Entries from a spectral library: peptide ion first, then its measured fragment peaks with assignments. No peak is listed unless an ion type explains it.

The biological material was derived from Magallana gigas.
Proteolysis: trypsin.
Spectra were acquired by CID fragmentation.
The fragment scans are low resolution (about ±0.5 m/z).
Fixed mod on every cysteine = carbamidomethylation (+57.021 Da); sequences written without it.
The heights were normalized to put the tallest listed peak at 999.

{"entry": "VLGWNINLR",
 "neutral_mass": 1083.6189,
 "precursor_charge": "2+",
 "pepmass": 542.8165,
 "peaks": [[185.17,155,"a2+"],[213.18,141,"b2+"],[402.38,132,"y3+"],[436.87,86,"y7++"],[456.34,114,"b4+"],[493.41,185,"y8++"],[515.38,116,"y4+"],[553.34,46,"b5-NH3+"],[629.45,367,"y5+"],[630.54,73,"y5+ 13C"],[666.36,59,"b6-NH3+"],[683.49,56,"b6+"],[815.50,102,"y6+"],[872.52,999,"y7+"],[873.54,347,"y7+ 13C"]]}
Estimated confidence: 0.99

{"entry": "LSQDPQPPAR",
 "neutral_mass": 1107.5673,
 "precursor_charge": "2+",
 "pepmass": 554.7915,
 "peaks": [[440.36,567,"y4+"],[441.33,103,"y4+ 13C"],[444.29,397,"b4+"],[454.89,575,"y8++"],[498.42,156,"y9++"],[546.03,999,"p-H2O++"],[665.43,754,"y6+"],[666.40,204,"y6+ 13C"],[669.39,397,"b6+"],[670.41,100,"b6+ 13C"],[780.47,277,"y7+"],[781.55,104,"y7+ 13C"],[908.47,122,"y8+"]]}
Estimated confidence: 0.99

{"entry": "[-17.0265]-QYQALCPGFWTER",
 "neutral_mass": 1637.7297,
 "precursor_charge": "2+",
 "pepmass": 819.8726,
 "peaks": [[403.18,171,"b3+"],[474.23,350,"b4+"],[475.20,100,"b4+ 13C"],[587.26,448,"b5+"],[588.30,175,"b5+ 13C"],[591.31,146,"y4+"],[592.31,48,"y4+ 13C"],[738.37,32,"y5+"],[747.29,303,"b6+"],[748.30,140,"b6+ 13C"],[811.14,221,"p-H2O++"],[892.44,999,"y7+"],[893.43,496,"y7+ 13C"],[1048.40,143,"b9+"],[1049.46,50,"b9+ 13C"],[1052.44,799,"y8+"],[1053.49,496,"y8+ 13C"],[1165.62,39,"y9+"],[1234.50,78,"b10+"],[1235.53,41,"b10+ 13C"]]}
Estimated confidence: 0.99

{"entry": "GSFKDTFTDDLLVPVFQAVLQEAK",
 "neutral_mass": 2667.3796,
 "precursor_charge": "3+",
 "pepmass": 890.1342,
 "peaks": [[475.26,65,"y4+"],[588.35,100,"y5+"],[615.45,666,"y11++"],[661.97,156,"b12-H2O++"],[665.08,132,"y12++"],[670.97,250,"b12++"],[687.31,59,"y6+"],[711.30,255,"b13-H2O++"],[720.54,502,"b13++"],[758.43,75,"y7+"],[818.58,57,"b15++"],[991.54,86,"b18++"],[999.44,61,"b9+"],[1033.48,96,"y9+"],[1034.50,67,"y9+ 13C"],[1041.19,88,"b19++"],[1097.81,215,"b20++"],[1161.85,143,"b21++"],[1226.24,64,"b22++"],[1229.62,999,"y11+"],[1230.63,629,"y11+ 13C"],[1261.84,210,"b23++"],[1328.71,55,"y12+"],[1340.59,80,"b12+"],[1341.53,68,"b12+ 13C"],[1439.61,229,"b13+"],[1440.61,157,"b13+ 13C"]]}
Estimated confidence: 0.99